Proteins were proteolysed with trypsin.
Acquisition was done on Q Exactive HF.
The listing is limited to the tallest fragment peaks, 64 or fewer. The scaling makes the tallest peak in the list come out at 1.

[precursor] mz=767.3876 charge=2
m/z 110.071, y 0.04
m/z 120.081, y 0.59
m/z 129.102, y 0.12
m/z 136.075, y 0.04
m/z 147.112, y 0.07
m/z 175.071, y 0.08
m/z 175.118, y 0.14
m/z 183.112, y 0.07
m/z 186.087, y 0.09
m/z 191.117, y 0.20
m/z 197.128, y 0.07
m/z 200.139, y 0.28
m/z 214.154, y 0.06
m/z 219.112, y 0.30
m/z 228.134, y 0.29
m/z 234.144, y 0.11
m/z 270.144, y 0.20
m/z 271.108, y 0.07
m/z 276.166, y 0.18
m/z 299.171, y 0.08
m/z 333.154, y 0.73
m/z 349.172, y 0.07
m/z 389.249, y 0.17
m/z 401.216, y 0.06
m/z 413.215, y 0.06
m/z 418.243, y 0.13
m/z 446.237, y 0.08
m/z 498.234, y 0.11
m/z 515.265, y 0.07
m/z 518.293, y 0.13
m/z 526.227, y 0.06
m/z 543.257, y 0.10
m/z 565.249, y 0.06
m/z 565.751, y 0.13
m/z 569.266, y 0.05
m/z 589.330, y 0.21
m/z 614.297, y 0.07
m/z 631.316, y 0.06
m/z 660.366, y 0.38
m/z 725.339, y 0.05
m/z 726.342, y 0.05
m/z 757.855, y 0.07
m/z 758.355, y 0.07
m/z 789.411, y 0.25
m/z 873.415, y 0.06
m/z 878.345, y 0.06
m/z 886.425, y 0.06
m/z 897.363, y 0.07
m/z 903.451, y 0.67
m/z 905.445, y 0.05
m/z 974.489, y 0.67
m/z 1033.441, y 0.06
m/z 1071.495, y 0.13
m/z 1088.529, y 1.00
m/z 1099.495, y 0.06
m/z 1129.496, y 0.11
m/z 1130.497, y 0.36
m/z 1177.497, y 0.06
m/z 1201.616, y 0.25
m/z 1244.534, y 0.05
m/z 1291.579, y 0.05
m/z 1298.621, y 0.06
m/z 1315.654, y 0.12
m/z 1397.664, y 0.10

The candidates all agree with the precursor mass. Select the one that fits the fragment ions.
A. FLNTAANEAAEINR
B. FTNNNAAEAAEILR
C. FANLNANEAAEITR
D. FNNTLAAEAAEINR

Answer: C

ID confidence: very strong
Fragment assignments:
imm(F) 120.081
y1 175.118
AN internal 186.087
a2 191.117
NL-CO internal 200.139
b2 219.112
NL internal 228.134
y2 276.166
ANL internal 299.171
b3 333.154
y3 389.249
ANLN internal 413.215
a4 418.243
b4 446.237
y4 518.293
b5-NH3 543.257
y5 589.330
b6-NH3 614.297
b6 631.316
y6 660.366
y7 789.411
y8-NH3 886.425
y8 903.451
y9 974.489
y10-NH3 1071.495
y10 1088.529
y11 1201.616
y12-NH3 1298.621
y12 1315.654